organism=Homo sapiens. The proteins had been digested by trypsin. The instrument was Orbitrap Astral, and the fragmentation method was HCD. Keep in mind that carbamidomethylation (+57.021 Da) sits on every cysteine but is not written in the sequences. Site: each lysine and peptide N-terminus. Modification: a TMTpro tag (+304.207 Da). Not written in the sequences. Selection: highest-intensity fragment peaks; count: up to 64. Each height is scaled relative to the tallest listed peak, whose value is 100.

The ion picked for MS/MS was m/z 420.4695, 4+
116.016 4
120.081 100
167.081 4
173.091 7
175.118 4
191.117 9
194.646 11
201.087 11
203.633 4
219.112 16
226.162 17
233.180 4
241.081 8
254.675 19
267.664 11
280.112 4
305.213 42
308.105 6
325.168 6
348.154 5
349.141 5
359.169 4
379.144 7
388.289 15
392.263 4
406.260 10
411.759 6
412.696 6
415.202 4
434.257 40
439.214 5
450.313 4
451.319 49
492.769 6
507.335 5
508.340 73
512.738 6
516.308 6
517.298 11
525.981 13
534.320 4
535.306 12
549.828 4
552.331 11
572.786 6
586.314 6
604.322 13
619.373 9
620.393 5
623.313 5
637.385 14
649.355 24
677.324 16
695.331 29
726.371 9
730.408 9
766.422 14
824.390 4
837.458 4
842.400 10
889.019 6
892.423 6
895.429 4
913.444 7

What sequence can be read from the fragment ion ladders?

The uncharged mass of the precursor at m/z 420.4695 (4+) is 1677.849 Da.

From a start of water plus a proton (19.018), the y ions read from the C-terminal end:
y1 451.319: +432.301 = K(+304.21)
y2 508.340: +57.021 = G
y3 637.385: +129.045 = E
y4 766.422: +129.037 = E
y5 837.458: +71.036 = A
Intact peptide (MH+) less the final y ion: 841.40 = a gap of unknown composition

The b ions, taken from the N-terminus, build up from a proton (1.007):
b1 434.257: +433.250 = E with the terminal +304.21
b2 535.306: +101.049 = T
b3 695.331: +160.025 = C(+57.02)
b4 842.400: +147.069 = F
b5 913.444: +71.044 = A

ETCFAEEGK is the matched peptide, and its calculated mass is 1677.853 Da.

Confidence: secure, 99%
Annotation: 120.081 [immonium F] | 173.091 [internal AE-CO] | 191.117 [internal FA-CO] | 201.087 [internal AE] | 219.112 [internal FA] | 226.162 [y1(2+)] | 254.675 [y2(2+)] | 280.112 [internal CF-CO] | 305.213 [cleaved tag] | 308.105 [internal CF] | 348.154 [internal FAE] | 379.144 [internal CFA] | 406.260 [a1] | 434.257 [b1] | 451.319 [y1] | 492.769 [y6(2+)] | 508.340 [y2] | 517.298 [b2-H2O] | 535.306 [b2] | 572.786 [y7(2+)] | 619.373 [y3-H2O] | 623.313 [y8(2+)] | 637.385 [y3] | 677.324 [b3-H2O] | 695.331 [b3] | 766.422 [y4] | 824.390 [b4-H2O] | 837.458 [y5] | 842.400 [b4] | 895.429 [b5-H2O] | 913.444 [b5]